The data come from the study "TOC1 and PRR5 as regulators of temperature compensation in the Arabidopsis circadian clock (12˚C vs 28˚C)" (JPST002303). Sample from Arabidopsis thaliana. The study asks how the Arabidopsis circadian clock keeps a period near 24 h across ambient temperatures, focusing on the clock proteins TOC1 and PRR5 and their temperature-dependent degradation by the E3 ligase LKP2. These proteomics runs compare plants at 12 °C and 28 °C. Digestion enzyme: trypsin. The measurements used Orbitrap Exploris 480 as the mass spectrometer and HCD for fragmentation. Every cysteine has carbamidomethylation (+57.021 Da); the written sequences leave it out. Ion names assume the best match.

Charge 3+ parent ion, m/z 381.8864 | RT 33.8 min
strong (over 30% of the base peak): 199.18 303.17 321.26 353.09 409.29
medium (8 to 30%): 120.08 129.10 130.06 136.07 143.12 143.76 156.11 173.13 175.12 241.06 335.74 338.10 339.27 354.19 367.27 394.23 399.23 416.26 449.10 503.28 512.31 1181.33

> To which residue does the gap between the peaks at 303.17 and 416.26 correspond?
The gap comes to 113.09. The residue that fits is leucine or isoleucine (L/I), residue mass 113.08.

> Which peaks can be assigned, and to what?
175.12 y(1); 303.17 y(3); 416.26 y(4); 503.28 y(5); 399.23 b(3); 512.31 b(4)

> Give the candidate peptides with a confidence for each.
LRELESLAGR (prob. 99%)

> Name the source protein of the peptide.
Multiple inositol polyphosphate phosphatase 1 (AT9943_LOCUS815, A0A7G2DS08), residues 76 to 85; the same sequence is also encoded elsewhere (other genes: 2).

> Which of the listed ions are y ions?
y1, y3, y4 and y5.

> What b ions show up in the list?
b3 and b4.

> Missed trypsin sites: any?
Missed after R2; count 1.